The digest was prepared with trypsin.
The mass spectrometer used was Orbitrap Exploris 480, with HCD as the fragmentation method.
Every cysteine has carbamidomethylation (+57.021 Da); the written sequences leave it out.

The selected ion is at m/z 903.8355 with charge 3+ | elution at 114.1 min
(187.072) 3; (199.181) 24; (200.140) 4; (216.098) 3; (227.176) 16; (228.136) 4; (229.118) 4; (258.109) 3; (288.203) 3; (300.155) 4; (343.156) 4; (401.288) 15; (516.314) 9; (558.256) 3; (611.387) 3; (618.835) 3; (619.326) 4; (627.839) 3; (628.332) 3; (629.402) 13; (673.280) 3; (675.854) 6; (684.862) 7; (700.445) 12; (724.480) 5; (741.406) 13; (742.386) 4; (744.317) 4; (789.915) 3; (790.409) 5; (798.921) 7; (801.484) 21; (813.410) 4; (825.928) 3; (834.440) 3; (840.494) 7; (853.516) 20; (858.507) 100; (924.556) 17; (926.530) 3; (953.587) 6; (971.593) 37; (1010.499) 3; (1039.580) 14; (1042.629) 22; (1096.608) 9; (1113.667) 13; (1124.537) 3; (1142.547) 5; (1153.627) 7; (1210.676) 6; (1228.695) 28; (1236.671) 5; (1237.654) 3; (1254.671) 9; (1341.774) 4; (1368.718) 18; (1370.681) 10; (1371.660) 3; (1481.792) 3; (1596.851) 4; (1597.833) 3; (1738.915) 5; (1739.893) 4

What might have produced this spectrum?
IIIDRLEAN[Deamidated]GGTNIDAALGTAIDLIR (prob. 99%)

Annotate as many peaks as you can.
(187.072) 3 [int. AN[Deamidated]]; (199.181) 24 [a(2)]; (200.140) 4 [int. NI-CO]; (216.098) 3 [int. TN]; (227.176) 16 [b(2)]; (228.136) 4 [int. NI]; (229.118) 4 [int. ID]; (258.109) 3 [int. DAA]; (288.203) 3 [y(2)]; (300.155) 4 [int. IDA]; (343.156) 4 [?]; (401.288) 15 [y(3)]; (516.314) 9 [y(4)]; (558.256) 3 [?]; (611.387) 3 [b(5)]; (618.835) 3 [b(12)-H2O²⁺]; (619.326) 4 [b(12)-NH3²⁺]; (627.839) 3 [b(12)²⁺]; (628.332) 3 [?]; (629.402) 13 [y(5)]; (673.280) 3 [?]; (675.854) 6 [b(13)-H2O²⁺]; (684.862) 7 [b(13)²⁺]; (700.445) 12 [y(6)]; (724.480) 5 [b(6)]; (741.406) 13 [b(14)²⁺]; (742.386) 4 [?]; (744.317) 4 [?]; (789.915) 3 [b(15)-H2O²⁺]; (790.409) 5 [b(15)-NH3²⁺]; (798.921) 7 [b(15)²⁺]; (801.484) 21 [y(7)]; (813.410) 4 [?]; (825.928) 3 [b(16)-NH3²⁺]; (834.440) 3 [b(16)²⁺]; (840.494) 7 [y(8)-H2O]; (853.516) 20 [b(7)]; (858.507) 100 [y(8)]; (924.556) 17 [b(8)]; (926.530) 3 [?]; (953.587) 6 [y(9)-H2O]; (971.593) 37 [y(9)]; (1010.499) 3 [?]; (1039.580) 14 [b(9)]; (1042.629) 22 [y(10)]; (1096.608) 9 [b(10)]; (1113.667) 13 [y(11)]; (1124.537) 3 [?]; (1142.547) 5 [?]; (1153.627) 7 [b(11)]; (1210.676) 6 [y(12)-H2O]; (1228.695) 28 [y(12)]; (1236.671) 5 [b(12)-H2O]; (1237.654) 3 [b(12)-NH3]; (1254.671) 9 [b(12)]; (1341.774) 4 [y(13)]; (1368.718) 18 [b(13)]; (1370.681) 10 [?]; (1371.660) 3 [?]; (1481.792) 3 [b(14)]; (1596.851) 4 [?]; (1597.833) 3 [?]; (1738.915) 5 [b(17)]; (1739.893) 4 [?]

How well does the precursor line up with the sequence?
Error in ppm: +5.1 (calculated m/z 903.8309).

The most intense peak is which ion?
Assignment for m/z 858.507: y(8), i.e. the last 8 residues (GTAIDLIR), charge 1+.